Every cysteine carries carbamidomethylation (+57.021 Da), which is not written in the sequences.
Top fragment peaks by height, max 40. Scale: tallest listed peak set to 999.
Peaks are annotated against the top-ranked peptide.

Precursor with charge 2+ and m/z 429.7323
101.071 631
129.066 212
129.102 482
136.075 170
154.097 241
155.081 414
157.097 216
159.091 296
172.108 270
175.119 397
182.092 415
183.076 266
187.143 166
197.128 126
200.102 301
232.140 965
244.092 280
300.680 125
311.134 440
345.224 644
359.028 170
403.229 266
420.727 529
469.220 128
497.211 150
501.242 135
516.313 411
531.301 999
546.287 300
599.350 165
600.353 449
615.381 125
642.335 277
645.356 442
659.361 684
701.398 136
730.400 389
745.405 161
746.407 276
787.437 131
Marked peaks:
y1 +R: 175.119
y2 +G: 232.140
y3 +L: 345.224
y4 +W: 531.301
y5 +Q: 659.361
y6 +A: 730.400
b2 +QA: 200.102
y5-NH3: 642.335
b2-H2O: 182.092
b2-NH3: 183.076
b3-NH3: 311.134
b4-NH3: 497.211
a1: 101.071
a2: 172.108
parent-H2O++: 420.727
Imm-W: 159.091
Peptide call: QAQWLGR
ID confidence: 0.99
Modifications: none | Precursor mass error: -0.9 ppm | Share of listed intensity explained: 57% | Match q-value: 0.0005

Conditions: Proteins were digested with trypsin. The peptide ions were fragmented by HCD; the mass spectrometer was Orbitrap Exploris 480.